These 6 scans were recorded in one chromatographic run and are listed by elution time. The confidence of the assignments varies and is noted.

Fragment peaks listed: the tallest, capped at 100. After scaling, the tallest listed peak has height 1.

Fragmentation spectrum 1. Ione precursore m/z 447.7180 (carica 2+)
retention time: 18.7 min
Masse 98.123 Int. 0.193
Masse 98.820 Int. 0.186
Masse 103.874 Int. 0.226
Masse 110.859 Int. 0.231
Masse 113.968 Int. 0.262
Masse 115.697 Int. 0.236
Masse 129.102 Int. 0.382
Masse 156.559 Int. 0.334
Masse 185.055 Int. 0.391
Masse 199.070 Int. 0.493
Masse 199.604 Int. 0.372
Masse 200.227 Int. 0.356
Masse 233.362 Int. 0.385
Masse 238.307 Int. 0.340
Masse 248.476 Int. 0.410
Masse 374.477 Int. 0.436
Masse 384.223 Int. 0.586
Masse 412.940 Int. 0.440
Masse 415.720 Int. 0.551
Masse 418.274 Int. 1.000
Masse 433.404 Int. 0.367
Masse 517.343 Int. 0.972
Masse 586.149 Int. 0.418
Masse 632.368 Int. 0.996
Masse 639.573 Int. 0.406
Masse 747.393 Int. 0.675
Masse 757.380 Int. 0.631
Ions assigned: 199.070: b2-CH4SO, 415.720: p-CH4SO²⁺, 418.274: y3, 517.343: y4, 632.368: y5, 747.393: y6
Match: M[Oxidation]DDVSK[Dimethyl]R
Posterior probability: 70%
Runners-up: M[Oxidation]DDVSKR[Dimethyl] (15%)
Same sequence; the site is what is uncertain.

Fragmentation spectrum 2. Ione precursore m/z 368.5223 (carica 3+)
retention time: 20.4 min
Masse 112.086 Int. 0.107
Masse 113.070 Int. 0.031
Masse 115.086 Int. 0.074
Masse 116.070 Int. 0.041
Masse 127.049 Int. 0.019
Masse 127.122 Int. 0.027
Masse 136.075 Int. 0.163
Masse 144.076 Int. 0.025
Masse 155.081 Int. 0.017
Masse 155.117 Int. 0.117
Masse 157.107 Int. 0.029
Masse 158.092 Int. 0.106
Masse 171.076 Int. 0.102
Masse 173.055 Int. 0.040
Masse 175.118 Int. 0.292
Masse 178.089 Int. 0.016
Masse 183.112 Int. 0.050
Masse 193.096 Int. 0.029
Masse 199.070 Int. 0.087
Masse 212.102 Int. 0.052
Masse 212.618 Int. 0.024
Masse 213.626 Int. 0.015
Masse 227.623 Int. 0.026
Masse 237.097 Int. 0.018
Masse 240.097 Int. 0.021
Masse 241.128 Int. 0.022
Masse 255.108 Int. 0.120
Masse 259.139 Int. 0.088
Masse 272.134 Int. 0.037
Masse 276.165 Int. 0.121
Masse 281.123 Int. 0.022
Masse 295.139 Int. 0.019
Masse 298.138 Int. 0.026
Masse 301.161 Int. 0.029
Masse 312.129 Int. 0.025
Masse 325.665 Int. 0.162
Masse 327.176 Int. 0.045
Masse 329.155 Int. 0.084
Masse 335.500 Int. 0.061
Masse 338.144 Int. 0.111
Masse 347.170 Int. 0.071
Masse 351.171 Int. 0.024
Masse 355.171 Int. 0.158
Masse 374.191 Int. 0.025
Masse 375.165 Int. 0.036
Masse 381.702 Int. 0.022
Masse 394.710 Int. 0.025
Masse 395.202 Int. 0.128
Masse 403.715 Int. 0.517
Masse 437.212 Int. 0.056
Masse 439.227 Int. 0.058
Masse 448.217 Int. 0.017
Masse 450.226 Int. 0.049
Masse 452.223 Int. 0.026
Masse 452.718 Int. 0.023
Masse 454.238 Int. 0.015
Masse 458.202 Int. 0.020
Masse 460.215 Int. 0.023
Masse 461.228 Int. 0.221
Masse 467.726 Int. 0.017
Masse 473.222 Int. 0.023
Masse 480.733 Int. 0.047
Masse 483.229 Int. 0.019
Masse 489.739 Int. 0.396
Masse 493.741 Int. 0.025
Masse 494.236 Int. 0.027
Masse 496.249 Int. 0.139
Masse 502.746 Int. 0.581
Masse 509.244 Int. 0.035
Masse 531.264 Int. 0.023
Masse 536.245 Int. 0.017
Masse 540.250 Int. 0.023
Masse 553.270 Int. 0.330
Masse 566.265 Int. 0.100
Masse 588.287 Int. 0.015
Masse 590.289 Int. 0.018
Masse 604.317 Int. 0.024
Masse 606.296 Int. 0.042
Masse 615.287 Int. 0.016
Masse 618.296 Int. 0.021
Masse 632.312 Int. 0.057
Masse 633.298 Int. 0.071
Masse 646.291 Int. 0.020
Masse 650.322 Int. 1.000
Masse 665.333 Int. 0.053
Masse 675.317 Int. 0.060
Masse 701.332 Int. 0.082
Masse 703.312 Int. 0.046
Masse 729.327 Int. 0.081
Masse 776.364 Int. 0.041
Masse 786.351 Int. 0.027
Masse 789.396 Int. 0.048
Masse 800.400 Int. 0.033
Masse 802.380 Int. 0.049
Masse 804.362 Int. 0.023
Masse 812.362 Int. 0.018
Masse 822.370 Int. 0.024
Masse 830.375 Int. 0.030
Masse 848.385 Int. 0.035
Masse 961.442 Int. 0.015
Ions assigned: 112.086: imm. R-NH3, 136.075: imm. Y, 155.081: internal PG, 155.117: a2, 157.107: y1-H2O, 158.092: y1-NH3, 173.055: internal GD, 175.118: y1, 183.112: b2, 212.102: internal PGG, 227.623: b4²⁺, 259.139: y2-NH3, 272.134: internal DR, 276.165: y2, 298.138: b3, 325.665: y6²⁺, 329.155: internal GDR, 375.165: internal PGGY, 394.710: y7-H2O²⁺, 395.202: y7-NH3²⁺, 403.715: y7²⁺, 437.212: b4-NH3, 439.227: y3, 452.223: y8-H2O²⁺, 452.718: y8-NH3²⁺, 454.238: b4, 461.228: y8²⁺, 480.733: y9-H2O²⁺, 489.739: y9²⁺, 496.249: y4, 536.245: y5-NH3, 553.270: y5, 632.312: y6-H2O, 633.298: y6-NH3, 650.322: y6, 665.333: b7, 789.396: y7-NH3, 961.442: y9-NH3
Match: [Delta:H(2)C(2)]-VGDRPGGYTR
Posterior probability: 90%
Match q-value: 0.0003 | Order not fixed by the main ion series: none

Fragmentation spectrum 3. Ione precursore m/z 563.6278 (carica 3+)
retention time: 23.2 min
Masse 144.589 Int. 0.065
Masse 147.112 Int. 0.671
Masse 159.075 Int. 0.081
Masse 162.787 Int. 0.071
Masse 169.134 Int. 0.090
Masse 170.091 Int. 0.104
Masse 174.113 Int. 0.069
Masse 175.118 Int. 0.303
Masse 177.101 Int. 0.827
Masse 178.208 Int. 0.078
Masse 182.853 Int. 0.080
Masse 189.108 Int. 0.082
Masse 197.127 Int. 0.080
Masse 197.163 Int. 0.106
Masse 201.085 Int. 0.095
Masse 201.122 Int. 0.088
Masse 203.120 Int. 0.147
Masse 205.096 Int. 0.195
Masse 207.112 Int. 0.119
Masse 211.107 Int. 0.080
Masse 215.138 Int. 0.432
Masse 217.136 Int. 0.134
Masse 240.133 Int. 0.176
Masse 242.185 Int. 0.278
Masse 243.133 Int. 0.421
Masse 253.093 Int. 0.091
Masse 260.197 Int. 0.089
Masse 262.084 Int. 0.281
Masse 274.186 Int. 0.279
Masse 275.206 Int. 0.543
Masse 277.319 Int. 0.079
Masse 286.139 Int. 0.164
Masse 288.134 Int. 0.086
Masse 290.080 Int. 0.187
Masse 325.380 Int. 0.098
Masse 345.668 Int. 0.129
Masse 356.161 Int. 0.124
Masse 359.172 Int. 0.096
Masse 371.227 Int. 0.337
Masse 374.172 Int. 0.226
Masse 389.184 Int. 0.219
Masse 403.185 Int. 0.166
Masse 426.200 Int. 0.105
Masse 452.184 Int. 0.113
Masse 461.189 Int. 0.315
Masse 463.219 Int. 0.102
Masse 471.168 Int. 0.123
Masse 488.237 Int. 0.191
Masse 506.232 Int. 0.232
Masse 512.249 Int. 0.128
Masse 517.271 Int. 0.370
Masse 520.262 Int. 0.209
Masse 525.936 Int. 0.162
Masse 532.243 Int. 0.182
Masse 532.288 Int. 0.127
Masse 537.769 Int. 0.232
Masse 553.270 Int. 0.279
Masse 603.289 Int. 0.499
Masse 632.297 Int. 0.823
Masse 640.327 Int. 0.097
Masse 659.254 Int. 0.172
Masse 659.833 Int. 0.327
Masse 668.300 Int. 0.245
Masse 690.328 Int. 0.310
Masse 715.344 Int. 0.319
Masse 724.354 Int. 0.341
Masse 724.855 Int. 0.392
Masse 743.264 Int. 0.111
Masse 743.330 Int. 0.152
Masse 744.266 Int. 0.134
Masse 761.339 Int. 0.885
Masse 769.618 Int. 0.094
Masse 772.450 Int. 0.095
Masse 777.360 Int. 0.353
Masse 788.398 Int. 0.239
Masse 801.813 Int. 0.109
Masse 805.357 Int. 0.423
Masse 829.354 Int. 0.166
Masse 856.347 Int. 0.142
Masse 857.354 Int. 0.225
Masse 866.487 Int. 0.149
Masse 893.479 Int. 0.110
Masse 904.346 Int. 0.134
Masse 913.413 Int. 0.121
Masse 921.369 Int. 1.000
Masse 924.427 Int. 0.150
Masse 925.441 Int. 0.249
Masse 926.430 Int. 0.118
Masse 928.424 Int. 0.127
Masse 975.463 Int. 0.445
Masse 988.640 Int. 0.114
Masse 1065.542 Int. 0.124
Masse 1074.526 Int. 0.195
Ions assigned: 147.112: y1, 242.185: b2, 275.206: y2, 288.134: internal MVG, 356.161: internal EIM-H2O, 371.227: b3, 374.172: internal EIM, 403.185: y6²⁺, 426.200: y3, 488.237: y8²⁺, 525.936: y13³⁺, 537.769: y9²⁺, 603.289: y10²⁺, 659.833: y11²⁺, 668.300: y5, 715.344: y12-H2O²⁺, 724.354: y12²⁺, 724.855: y12²⁺ iso1, 788.398: y13²⁺, 805.357: y6, 975.463: y8, 1074.526: y9
Match: LKEIMVGIHNQC[Trioxidation]KK
Posterior probability: 90%
Chemical formula: C71H125N21O22S2 | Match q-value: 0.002 | Order not fixed by the main ion series: G7-I8, N10-Q11

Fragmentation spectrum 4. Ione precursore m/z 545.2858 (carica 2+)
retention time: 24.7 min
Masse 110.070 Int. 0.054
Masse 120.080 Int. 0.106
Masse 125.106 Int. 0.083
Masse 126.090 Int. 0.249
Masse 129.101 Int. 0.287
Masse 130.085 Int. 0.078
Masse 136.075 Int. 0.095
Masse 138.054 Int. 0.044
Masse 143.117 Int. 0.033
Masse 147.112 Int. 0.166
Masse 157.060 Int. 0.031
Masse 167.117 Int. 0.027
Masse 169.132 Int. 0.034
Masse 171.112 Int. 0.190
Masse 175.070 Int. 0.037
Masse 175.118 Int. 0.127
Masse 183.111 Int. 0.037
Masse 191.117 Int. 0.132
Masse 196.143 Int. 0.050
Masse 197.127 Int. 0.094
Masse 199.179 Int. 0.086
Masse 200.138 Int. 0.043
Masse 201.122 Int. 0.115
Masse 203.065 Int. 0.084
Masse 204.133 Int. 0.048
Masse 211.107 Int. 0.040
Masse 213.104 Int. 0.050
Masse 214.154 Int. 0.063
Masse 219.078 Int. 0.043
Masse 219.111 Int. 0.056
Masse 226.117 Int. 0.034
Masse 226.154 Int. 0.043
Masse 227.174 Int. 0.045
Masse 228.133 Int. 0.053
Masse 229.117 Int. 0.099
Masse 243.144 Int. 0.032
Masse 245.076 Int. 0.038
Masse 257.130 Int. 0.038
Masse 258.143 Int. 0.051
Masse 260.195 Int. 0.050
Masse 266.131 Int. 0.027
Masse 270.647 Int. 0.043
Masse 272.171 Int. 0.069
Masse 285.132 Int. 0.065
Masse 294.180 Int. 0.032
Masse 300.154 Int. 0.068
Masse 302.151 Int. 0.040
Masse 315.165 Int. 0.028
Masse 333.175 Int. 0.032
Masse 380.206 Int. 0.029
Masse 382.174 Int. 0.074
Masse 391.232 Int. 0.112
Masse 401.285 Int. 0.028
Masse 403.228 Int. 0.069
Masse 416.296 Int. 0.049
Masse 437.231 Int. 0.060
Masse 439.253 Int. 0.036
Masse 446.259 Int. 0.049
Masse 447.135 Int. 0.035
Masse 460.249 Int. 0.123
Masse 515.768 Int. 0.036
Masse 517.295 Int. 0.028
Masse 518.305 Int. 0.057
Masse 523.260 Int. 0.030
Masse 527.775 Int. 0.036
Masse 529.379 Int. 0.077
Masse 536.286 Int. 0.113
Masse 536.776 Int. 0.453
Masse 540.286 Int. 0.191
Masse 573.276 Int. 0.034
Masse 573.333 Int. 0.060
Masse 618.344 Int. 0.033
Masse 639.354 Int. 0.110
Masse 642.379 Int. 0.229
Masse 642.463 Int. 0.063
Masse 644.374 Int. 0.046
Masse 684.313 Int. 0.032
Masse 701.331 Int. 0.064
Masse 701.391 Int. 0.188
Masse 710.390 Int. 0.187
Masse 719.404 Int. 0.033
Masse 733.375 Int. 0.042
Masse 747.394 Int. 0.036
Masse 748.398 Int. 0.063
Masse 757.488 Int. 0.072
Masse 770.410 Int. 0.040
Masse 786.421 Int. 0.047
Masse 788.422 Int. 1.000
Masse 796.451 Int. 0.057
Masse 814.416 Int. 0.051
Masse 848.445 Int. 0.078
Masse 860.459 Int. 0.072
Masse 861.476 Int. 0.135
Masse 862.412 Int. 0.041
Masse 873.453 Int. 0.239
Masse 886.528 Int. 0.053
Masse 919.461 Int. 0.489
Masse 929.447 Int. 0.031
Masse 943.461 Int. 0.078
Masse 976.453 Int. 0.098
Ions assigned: 143.117: a1, 171.112: b1, 175.118: y1, 302.151: b2, 403.228: y3, 460.249: y4, 536.286: p-H2O²⁺, 536.776: p-NH3²⁺, 573.333: y5, 644.374: y6, 701.391: y7, 770.410: y8-H2O, 786.421: b8, 788.422: y8, 919.461: y9
Match: [Acetyl]-KMSGAIGVER
Posterior probability: 85%
Chemical formula: C45H80N14O15S | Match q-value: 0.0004 | Order not fixed by the main ion series: none

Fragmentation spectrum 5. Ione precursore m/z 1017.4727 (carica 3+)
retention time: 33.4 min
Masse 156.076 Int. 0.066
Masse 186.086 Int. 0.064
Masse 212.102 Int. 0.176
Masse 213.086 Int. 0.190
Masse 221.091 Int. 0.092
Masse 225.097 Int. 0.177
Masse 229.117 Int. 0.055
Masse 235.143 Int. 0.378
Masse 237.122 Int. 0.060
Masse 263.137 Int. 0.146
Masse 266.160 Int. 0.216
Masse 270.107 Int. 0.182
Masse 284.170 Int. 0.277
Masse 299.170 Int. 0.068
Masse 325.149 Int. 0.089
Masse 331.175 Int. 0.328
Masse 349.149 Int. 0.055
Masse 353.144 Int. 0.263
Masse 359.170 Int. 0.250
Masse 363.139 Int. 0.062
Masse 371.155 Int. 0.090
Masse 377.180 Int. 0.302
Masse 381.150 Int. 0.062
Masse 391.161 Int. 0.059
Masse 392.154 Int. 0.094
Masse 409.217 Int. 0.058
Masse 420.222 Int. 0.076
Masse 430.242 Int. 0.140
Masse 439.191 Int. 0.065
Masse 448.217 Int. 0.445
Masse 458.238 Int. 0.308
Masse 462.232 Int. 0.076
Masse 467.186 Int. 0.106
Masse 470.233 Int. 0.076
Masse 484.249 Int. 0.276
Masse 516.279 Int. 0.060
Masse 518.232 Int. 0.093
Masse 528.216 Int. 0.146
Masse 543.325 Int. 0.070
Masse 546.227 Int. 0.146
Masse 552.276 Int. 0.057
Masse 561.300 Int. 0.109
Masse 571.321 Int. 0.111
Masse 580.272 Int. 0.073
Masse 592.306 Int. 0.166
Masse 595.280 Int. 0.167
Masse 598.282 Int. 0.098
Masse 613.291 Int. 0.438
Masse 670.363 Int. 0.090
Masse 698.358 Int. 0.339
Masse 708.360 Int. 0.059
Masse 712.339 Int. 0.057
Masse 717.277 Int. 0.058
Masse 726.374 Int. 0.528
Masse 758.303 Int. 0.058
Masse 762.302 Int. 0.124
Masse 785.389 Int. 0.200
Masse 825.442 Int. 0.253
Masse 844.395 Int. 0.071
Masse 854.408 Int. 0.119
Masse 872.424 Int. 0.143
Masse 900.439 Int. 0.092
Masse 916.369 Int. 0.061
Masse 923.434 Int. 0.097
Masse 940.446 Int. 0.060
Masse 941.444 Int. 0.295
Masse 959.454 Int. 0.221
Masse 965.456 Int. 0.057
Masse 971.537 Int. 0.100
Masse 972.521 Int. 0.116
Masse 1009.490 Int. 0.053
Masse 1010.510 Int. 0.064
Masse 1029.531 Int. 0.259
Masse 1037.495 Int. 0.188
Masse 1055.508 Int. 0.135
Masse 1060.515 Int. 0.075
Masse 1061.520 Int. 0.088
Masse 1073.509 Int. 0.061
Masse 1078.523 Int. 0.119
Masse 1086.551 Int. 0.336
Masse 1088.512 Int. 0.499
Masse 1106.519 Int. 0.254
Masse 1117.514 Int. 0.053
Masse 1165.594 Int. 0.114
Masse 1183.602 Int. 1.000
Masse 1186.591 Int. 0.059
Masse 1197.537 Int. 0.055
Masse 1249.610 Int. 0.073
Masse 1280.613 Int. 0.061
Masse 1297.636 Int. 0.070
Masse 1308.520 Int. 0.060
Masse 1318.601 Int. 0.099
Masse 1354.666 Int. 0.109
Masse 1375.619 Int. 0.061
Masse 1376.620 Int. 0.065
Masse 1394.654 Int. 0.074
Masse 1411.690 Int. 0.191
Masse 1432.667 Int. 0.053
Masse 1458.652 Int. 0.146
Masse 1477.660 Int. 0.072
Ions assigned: 186.086: internal NA, 212.102: internal NP, 213.086: internal PD, 221.091: internal YG, 225.097: internal HS, 235.143: a2, 263.137: b2, 266.160: y2-H2O, 270.107: internal PDG, 284.170: y2, 299.170: internal NAI, 359.170: b3-H2O, 371.155: internal PDGT, 377.180: b3, 392.154: internal YGGN, 409.217: y3-H2O, 420.222: a4, 448.217: b4, 458.238: internal PGGFV, 467.186: internal EGE[Methyl]H, 484.249: y4, 561.300: b5, 571.321: internal PGGFVI, 592.306: y11²⁺, 595.280: y5-H2O, 613.291: y5, 670.363: a6, 698.358: b6, 708.360: y6-H2O, 726.374: y6, 785.389: b7, 825.442: y7, 854.408: b8-H2O, 872.424: b8, 941.444: b9-H2O, 959.454: b9, 1029.531: y9, 1078.523: a10, 1086.551: y10, 1088.512: b10-H2O, 1106.519: b10, 1165.594: y11-H2O, 1183.602: y11, 1280.613: y12-NH3, 1297.636: y12, 1318.601: b12, 1354.666: y13, 1375.619: b13, 1376.620: b13 iso1, 1394.654: y27²⁺, 1411.690: y14, 1458.652: b14-H2O
Match: YVNAIHSSSFPDGTYGGNPGGFVIEGE[Methyl]HK
Posterior probability: 75%
Runners-up: YVNAIHSSSFPDGTYGGNPGGFVIE[Methyl]GEHK (15%)
Same sequence; the site is what is uncertain.

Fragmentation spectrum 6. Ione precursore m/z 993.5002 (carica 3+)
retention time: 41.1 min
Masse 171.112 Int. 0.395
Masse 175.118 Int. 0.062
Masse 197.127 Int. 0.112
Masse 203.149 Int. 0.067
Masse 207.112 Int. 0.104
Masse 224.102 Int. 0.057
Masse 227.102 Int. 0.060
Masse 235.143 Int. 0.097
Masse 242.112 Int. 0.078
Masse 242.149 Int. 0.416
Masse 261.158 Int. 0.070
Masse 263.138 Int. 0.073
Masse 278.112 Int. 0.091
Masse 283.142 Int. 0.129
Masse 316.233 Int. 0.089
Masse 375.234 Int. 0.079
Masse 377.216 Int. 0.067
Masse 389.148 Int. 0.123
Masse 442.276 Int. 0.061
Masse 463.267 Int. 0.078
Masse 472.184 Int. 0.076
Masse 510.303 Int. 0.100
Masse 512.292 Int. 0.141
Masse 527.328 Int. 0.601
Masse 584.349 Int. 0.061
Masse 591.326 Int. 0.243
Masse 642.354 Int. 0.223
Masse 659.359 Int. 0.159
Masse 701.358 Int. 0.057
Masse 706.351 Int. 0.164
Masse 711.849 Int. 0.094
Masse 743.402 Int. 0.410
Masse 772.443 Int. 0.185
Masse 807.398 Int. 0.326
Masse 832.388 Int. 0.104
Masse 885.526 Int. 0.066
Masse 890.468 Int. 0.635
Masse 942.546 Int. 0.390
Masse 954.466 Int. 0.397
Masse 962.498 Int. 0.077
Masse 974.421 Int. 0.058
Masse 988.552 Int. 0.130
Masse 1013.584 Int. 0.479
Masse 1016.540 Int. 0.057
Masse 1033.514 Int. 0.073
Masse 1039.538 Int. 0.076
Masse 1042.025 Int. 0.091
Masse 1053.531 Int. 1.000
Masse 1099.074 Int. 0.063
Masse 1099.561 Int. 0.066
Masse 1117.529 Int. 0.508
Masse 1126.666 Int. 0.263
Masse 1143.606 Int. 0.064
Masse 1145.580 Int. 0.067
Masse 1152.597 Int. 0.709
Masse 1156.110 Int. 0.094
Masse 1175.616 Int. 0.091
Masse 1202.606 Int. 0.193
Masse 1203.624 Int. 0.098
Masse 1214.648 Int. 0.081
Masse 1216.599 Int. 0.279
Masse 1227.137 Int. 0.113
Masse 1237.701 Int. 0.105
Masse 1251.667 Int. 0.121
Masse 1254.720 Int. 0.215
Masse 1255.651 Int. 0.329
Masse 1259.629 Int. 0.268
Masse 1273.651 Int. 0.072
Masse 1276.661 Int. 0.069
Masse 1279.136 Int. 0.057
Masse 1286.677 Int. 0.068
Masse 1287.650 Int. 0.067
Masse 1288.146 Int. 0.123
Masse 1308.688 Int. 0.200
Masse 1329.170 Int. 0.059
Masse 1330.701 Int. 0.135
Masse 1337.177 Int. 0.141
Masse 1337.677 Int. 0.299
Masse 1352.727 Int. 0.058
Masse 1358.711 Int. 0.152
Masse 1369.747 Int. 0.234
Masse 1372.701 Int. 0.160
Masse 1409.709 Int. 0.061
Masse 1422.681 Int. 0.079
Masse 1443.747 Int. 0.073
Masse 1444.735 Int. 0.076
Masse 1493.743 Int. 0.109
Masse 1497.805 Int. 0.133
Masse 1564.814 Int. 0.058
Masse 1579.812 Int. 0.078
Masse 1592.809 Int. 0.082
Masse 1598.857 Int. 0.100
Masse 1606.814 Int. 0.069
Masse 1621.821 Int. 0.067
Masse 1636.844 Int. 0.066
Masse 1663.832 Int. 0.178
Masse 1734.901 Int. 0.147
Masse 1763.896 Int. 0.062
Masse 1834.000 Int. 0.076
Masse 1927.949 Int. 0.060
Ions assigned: 171.112: b2, 203.149: y1, 242.149: b3, 278.112: internal YGG, 316.233: y2, 463.267: y3, 527.328: y4-CH4SO, 591.326: y4, 642.354: y5-CH4SO, 701.358: b8-H2O, 706.351: y5, 743.402: y6-CH4SO, 807.398: y6, 890.468: y7-CH4SO, 954.466: y7, 988.552: b10, 1053.531: y8-CH4SO, 1117.529: y8, 1152.597: y9-CH4SO, 1214.648: b12, 1216.599: y9, 1251.667: y10-CH4SO, 1255.651: y23-CH4SO²⁺, 1279.136: y23-NH3²⁺, 1287.650: y23²⁺, 1288.146: y23²⁺ iso1, 1308.688: y11-CH4SO, 1443.747: b15, 1606.814: b16, 1663.832: b17
Match: GLAYGGSLIRPEATGYGVVYFTDQM[Oxidation]LR[Dimethyl]
Posterior probability: 90%
Chemical formula: C135H208N34O40S | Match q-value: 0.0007 | Order not fixed by the main ion series: G1-L2, G5-R10, P11-E12, A13-G15

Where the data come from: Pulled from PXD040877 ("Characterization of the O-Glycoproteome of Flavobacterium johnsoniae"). The sample was sourced from Flavobacterium johnsoniae UW101. The sample: strain: UW101; material: soluble fraction; extract: SDS-PAGE gel bands, trypsin digest. Peptides were generated by digestion with trypsin. Measurements were performed with Orbitrap Fusion Lumos as the instrument.